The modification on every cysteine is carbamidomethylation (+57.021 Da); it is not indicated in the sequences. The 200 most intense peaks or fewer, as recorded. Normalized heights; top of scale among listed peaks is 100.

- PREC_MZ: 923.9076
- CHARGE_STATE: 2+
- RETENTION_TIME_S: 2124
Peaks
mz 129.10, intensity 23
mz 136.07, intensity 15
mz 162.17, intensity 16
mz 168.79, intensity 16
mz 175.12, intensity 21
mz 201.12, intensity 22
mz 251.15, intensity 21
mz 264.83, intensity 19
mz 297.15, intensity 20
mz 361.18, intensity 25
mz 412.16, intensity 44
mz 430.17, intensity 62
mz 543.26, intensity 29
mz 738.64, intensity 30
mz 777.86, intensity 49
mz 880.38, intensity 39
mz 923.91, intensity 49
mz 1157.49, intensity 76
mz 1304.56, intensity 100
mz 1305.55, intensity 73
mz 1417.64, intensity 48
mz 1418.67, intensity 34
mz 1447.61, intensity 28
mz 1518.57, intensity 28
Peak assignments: 175.12 (y1+ +R), 361.18 (y3+ +AD), 880.38 (y8+), 1157.49 (y10+ +NY), 1304.56 (y11+ +F), 1417.64 (y12+ +L), 777.86 (y13++ +H), 430.17 (b3+ +EYH), 543.26 (b4+ +L), 412.16 (b3-H2O+), 923.91 (precursor++), 251.15 (int HL), 136.07 (Imm-Y)
Leading candidate: EYHLFNYYGSPDADR [confident]
PTMs: none; Chemical formula: C84H111N21O27; Share of listed intensity explained: 65%; Cleavages seen: 7 of 14; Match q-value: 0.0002; Organism: Pseudoramibacter alactolyticus; Order not shown by the fragments: E1-Y2, N6-Y7, Y8-D12, A13-D14

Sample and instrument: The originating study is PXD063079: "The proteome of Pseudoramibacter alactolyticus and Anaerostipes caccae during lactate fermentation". Species in the dataset: Anaerostipes caccae and Pseudoramibacter alactolyticus. Experimental condition: material: cells; time: mid-exponential phase. Digest: trypsin. Note that the data were acquired on Q Exactive with HCD fragmentation.